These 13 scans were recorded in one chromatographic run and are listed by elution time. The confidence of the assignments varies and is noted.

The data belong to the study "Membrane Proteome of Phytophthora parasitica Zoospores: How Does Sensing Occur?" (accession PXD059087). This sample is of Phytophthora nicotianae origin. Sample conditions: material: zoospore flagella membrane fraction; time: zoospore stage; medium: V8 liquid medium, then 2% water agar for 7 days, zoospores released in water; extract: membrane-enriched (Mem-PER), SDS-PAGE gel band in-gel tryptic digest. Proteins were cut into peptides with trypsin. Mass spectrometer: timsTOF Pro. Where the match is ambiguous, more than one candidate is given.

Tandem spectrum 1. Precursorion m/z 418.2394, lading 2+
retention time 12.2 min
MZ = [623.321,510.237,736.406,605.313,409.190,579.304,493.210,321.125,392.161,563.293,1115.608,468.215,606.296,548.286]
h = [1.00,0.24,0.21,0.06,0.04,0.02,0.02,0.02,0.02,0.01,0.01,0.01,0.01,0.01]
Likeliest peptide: VILTAM[Dioxidation]R (prob. 85%) or something else (prob. 15%)
Share of listed intensity explained: 96% | Bonds covered: 4 of 6 | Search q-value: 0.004 | Residues the ladder does not order: A5-R7
Assignments: y5 623.321 | y4 510.237 | y6 736.406 | y5-H2O 605.313 | y3 409.190 | y4-NH3 493.210 | y2-NH3 321.125 | y3-NH3 392.161 | y5-NH3 606.296

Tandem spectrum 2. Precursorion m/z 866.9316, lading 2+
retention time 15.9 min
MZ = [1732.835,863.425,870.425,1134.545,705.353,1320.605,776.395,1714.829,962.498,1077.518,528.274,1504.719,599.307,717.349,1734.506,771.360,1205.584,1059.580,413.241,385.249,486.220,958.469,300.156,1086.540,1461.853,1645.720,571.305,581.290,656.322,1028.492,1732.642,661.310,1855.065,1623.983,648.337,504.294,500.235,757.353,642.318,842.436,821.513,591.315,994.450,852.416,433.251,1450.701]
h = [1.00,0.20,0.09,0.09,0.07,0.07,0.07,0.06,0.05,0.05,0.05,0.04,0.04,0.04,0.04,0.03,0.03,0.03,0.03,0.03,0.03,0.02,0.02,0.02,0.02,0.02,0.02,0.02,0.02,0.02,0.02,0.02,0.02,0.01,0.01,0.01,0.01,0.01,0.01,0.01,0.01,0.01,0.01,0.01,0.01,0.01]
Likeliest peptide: unknown

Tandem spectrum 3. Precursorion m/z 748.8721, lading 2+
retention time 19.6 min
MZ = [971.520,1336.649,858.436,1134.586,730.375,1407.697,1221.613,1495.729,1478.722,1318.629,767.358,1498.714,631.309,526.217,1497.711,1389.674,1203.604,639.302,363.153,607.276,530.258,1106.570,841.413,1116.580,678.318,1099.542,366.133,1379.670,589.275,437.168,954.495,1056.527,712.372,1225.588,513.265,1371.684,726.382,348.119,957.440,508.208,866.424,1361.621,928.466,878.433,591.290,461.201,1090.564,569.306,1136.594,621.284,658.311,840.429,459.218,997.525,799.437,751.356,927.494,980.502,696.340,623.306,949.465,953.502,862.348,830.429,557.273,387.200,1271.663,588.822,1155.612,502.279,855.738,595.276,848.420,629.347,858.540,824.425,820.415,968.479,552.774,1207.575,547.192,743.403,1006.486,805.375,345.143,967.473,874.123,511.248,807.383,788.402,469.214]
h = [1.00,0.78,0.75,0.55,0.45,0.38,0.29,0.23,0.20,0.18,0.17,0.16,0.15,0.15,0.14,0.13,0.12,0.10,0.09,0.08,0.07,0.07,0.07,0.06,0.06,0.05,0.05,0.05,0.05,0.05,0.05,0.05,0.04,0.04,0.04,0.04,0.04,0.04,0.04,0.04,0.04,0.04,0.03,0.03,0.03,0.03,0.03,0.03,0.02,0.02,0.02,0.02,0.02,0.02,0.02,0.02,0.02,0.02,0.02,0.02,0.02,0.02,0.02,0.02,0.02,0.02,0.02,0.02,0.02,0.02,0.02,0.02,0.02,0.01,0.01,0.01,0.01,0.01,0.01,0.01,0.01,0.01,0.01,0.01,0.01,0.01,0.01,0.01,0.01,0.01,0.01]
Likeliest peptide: KADGSATVQLYSDAA (prob. 99%)
Share of listed intensity explained: 74% | Bonds covered: 10 of 14 | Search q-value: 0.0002 | Protein's organism: Phytophthora nicotianae | Specificity: one end was not made by the enzyme | Residues the ladder does not order: K1-S5
Assignments: b10 971.520 | b13 1336.649 | b9 858.436 | b11 1134.586 | b8 730.375 | b14 1407.697 | b12 1221.613 | b13-H2O 1318.629 | y7 767.358 | b7 631.309 | y5 526.217 | b14-H2O 1389.674 | b12-H2O 1203.604 | y6 639.302 | y4 363.153 | b6 530.258 | b9-NH3 841.413 | b11-H2O 1116.580 | int(YSD) 366.133 | int(YSDA) 437.168 | b10-NH3 954.495 | b8-H2O 712.372 | int(YSD-H2O) 348.119 | y5-H2O 508.208 | y8 866.424 | y6-H2O 621.284 | b9-H2O 840.429 | b5 459.218 | y9-H2O 949.465 | b10-H2O 953.502 | y8-H2O 848.420 | y9 iso1 968.479 | y4-H2O 345.143 | y9 967.473

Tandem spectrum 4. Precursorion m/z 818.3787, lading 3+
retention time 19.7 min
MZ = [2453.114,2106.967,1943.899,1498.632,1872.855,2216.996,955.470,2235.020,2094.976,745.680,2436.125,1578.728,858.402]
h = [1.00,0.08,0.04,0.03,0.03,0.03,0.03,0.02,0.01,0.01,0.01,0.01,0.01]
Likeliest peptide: AFQYAASHPHEVC[Carbamidomethyl]PANWKPGGE (prob. 90%)
Share of listed intensity explained: 95% | Bonds covered: 6 of 21 | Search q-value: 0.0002 | Protein's organism: Phytophthora nicotianae | Specificity: one end was not made by the enzyme | Residues the ladder does not order: A1-F2, A6-C13, P14-K18, P19-E22
Assignments: precursor 2453.114 | y19 2106.967 | y18 1943.899 | y17 1872.855 | y20-H2O 2216.996 | y9 955.470 | y20 2235.020 | b18 2094.976 | y20 3+ 745.680

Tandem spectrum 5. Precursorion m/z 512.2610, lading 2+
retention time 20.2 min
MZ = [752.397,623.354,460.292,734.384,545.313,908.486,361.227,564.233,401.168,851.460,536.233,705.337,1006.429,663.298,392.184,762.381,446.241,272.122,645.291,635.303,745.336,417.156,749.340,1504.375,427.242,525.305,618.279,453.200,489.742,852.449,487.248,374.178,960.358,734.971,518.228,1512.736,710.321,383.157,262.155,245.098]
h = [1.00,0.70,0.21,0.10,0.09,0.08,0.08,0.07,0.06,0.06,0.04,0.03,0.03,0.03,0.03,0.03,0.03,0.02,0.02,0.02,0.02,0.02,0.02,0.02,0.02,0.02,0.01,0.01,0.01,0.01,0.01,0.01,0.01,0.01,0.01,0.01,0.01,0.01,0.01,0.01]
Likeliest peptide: N[Deamidated]GVEYVVSR (prob. 99%)
Share of listed intensity explained: 83% | Bonds covered: 7 of 8 | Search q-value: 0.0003 | Protein's organism: Phytophthora nicotianae | Residues the ladder does not order: S8-R9
Assignments: y6 752.397 | y5 623.354 | y4 460.292 | y6-H2O 734.384 | y8 908.486 | b5 564.233 | b4 401.168 | y7 851.460 | b6 663.298 | int(VEY) 392.184 | b7 762.381 | y8-NH3 2+ 446.241 | b3 272.122 | b6-H2O 645.291 | a6 635.303 | b7-NH3 745.336 | b4-H2O 383.157 | y2 262.155

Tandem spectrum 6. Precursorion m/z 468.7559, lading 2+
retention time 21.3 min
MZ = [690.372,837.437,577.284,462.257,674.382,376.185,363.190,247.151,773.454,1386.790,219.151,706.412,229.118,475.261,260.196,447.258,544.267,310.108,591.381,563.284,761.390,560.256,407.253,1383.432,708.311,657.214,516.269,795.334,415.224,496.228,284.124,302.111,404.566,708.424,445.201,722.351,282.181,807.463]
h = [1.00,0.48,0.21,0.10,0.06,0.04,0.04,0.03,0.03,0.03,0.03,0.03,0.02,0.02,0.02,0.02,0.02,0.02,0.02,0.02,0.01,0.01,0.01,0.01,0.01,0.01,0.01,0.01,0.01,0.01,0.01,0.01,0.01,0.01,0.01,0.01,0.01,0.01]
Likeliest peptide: VFLDVSQ[Deamidated]K (prob. 95%)
Share of listed intensity explained: 79% | Bonds covered: 5 of 7 | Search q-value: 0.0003 | Residues the ladder does not order: S6-K8
Assignments: y6 690.372 | y7 837.437 | y5 577.284 | y4 462.257 | y3 363.190 | a2 219.151 | int(LD) 229.118 | b4 475.261 | y5-NH3 560.256 | int(LDVS) 415.224

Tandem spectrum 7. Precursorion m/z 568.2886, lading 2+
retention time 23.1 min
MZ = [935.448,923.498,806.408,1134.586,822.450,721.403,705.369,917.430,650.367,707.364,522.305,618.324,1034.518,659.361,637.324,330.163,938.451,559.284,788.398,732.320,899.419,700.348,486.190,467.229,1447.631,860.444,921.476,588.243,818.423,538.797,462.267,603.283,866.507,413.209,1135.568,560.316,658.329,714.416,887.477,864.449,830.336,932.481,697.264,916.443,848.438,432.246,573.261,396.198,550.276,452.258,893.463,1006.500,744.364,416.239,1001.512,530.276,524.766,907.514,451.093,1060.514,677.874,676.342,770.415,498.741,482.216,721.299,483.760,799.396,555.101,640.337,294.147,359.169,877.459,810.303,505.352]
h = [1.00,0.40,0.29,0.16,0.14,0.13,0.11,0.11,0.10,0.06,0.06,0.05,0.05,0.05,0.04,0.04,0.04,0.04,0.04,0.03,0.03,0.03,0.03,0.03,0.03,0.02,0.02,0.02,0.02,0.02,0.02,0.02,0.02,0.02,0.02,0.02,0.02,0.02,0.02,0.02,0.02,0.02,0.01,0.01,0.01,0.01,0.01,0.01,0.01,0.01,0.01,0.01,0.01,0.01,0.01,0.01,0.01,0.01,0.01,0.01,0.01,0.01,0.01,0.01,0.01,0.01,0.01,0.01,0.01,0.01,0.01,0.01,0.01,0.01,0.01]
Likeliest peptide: TVETSWLDGK (prob. 99%)
Share of listed intensity explained: 47% | Bonds covered: 6 of 9 | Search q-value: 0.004 | Specificity: one end was not made by the enzyme | Residues the ladder does not order: L7-K10
Assignments: y8 935.448 | y7 806.408 | y6 705.369 | y8-H2O 917.430 | y5 618.324 | y9 1034.518 | b3 330.163 | precursor-H2O 2+ 559.284 | y7-H2O 788.398 | b4-H2O 413.209 | precursor 1135.568 | y4 432.246 | b7-H2O 799.396

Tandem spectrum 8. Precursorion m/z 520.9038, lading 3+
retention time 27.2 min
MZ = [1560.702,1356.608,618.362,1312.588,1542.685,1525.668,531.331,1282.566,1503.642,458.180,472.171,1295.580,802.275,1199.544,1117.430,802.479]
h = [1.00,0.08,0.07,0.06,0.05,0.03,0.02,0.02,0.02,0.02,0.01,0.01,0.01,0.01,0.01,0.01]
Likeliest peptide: GFGTDENALSSAVVR and a calcium ion in place of two protons (+37.947 Da), position not fixed by the fragments (prob. 40%) or something else (prob. 60%)
Assignments: precursor 1560.702 | y13 1356.608 | y6 618.362 | y5 531.331 | y12-NH3 1282.566 | b11 1117.430 | y8 802.479

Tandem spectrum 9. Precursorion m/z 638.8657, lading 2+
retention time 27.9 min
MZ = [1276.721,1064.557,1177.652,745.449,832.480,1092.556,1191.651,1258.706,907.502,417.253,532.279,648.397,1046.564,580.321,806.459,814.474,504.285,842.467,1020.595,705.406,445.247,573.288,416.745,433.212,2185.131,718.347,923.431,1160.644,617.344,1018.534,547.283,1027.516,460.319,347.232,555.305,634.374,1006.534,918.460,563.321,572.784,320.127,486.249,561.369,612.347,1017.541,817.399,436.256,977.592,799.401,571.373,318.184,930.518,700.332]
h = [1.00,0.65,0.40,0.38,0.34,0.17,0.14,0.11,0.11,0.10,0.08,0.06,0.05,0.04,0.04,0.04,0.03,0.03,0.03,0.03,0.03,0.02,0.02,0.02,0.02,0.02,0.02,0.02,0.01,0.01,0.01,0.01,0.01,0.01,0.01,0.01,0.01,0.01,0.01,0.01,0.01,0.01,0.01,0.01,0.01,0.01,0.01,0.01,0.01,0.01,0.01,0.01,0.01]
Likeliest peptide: VLS[Dehydrated]YSPSTLSLK (prob. 90%)
Share of listed intensity explained: 77% | Bonds covered: 9 of 11 | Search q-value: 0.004 | Residues the ladder does not order: S3-Y4, L11-K12
Assignments: precursor 1276.721 | y10 1064.557 | y11 1177.652 | y7 745.449 | y8 832.480 | a4 417.253 | b5 532.279 | y6 648.397 | y10-H2O 1046.564 | y11-H2O 2+ 580.321 | y8-H2O 814.474 | a5 504.285 | b4 445.247 | y8 2+ 416.745 | int(LS[Dehydrated]YS) 433.212 | y11-NH3 1160.644 | y4 460.319 | y3 347.232 | int(S[Dehydrated]YS) 320.127 | y5 561.369 | b10 1017.541 | b8-H2O 799.401

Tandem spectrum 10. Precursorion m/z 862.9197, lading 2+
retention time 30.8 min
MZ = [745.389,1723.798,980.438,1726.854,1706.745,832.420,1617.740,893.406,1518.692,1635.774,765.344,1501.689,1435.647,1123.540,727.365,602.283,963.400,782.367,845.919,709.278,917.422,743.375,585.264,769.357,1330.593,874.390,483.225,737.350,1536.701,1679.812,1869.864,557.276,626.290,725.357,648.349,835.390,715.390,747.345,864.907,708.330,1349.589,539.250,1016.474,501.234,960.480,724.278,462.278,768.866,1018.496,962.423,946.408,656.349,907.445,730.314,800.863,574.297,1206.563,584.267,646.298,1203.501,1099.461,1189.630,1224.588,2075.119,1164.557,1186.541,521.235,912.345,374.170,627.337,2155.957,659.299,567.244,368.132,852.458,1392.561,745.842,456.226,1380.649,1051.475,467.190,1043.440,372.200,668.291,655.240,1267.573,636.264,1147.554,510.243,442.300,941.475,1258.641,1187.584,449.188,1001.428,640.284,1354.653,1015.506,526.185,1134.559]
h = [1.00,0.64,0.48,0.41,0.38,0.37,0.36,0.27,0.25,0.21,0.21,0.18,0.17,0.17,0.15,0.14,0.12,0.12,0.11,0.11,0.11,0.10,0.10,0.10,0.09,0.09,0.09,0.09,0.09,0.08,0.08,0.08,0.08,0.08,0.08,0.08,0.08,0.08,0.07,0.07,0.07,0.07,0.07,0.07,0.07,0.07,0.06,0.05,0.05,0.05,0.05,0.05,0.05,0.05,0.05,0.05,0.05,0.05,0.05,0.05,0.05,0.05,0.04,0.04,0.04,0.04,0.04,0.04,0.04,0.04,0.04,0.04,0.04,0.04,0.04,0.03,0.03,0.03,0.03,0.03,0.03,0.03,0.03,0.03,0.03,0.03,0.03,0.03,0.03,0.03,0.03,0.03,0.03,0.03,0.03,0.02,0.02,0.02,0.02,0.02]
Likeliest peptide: GNVTETYQSPPNFTVA (prob. 99%)
Share of listed intensity explained: 47% | Bonds covered: 8 of 15 | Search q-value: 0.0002 | Protein's organism: Phytophthora nicotianae | Specificity: one end was not made by the enzyme | Residues the ladder does not order: G1-E5, P10-F13
Assignments: y7 745.389 | b9 980.438 | y8 832.420 | b15-H2O 1617.740 | b8 893.406 | b14-H2O 1518.692 | b15 1635.774 | b7 765.344 | b13 1435.647 | y10 1123.540 | y7-H2O 727.365 | b6 602.283 | b9-NH3 963.400 | b5-H2O 483.225 | a7 737.350 | b14 1536.701 | int(PPNFT) 557.276 | b7-H2O 747.345 | b5 501.234 | y9 960.480 | b9-H2O 962.423 | y11-H2O 1206.563 | b6-H2O 584.267 | y11 1224.588 | int(PPNF) 456.226

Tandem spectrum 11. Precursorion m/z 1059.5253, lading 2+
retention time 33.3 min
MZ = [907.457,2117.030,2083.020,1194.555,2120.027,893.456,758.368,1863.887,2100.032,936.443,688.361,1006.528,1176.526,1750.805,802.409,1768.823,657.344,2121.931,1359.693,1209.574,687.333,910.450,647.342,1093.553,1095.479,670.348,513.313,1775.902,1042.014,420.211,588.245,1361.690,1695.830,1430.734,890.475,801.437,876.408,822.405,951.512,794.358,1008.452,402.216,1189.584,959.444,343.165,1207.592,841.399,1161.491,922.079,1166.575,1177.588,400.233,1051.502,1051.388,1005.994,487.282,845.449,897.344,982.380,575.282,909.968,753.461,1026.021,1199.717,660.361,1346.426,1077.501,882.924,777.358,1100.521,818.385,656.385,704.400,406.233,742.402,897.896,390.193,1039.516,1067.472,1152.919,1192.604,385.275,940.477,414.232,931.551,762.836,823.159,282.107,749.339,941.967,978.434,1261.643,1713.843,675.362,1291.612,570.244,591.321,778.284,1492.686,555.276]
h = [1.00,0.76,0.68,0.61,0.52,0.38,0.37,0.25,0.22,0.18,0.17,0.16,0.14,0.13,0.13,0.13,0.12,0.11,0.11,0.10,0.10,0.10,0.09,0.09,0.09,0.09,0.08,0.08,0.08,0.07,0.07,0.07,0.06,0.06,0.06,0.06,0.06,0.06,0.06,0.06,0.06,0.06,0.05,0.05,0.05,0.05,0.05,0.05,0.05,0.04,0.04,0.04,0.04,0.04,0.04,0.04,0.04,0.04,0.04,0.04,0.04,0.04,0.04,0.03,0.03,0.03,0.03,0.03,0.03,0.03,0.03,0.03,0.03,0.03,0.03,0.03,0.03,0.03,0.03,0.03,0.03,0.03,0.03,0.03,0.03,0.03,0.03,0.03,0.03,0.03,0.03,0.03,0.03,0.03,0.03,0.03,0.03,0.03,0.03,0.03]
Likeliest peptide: unknown

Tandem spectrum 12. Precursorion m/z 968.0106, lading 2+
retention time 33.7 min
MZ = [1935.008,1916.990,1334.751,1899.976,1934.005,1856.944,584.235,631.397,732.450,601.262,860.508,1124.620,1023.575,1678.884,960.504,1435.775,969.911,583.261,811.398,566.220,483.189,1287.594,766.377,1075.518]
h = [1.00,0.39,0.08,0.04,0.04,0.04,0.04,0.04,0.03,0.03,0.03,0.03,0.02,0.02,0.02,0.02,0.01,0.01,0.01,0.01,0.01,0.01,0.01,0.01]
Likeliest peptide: QQAN[Deamidated]GTPLTYQTPFVLR (prob. 90%)
Share of listed intensity explained: 71% | Bonds covered: 8 of 16 | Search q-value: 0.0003 | Residues the ladder does not order: A3-G5, P7-L8, P13-R17
Assignments: precursor 1935.008 | y11 1334.751 | b6-NH3 584.235 | y5 631.397 | y6 732.450 | b6 601.262 | y7 860.508 | y9 1124.620 | y8 1023.575 | y15 1678.884 | y12 1435.775 | b6-H2O 583.261 | b8 811.398 | b5-NH3 483.189 | b12-NH3 1287.594 | b10 1075.518

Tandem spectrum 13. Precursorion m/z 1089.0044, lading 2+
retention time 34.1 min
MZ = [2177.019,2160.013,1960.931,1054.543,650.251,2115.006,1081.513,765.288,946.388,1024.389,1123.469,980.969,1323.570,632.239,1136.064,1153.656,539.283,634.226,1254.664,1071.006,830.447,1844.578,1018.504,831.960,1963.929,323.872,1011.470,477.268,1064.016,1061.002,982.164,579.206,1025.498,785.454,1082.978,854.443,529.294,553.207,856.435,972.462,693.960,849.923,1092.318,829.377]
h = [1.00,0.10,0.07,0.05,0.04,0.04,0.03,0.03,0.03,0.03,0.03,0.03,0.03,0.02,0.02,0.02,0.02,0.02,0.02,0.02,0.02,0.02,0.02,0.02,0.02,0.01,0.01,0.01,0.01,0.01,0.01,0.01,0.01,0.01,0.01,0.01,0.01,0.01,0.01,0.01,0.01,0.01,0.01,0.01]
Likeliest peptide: SETM[Oxidation]NADGTTVSLSDLFTSGK (prob. 90%)
Share of listed intensity explained: 18% | Bonds covered: 8 of 20 | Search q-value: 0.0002 | Specificity: one end was not made by the enzyme | Residues the ladder does not order: S1-E2, T3-N5, D7-T9, S12-L13, S14-L16, F17-K21
Assignments: y19 1960.931 | y10 1054.543 | b6 650.251 | b10 1024.389 | b11 1123.469 | y19 2+ 980.969 | b13 1323.570 | b6-H2O 632.239 | y5 539.283 | y12 1254.664 | b5 579.206 | y19-NH3 2+ 972.462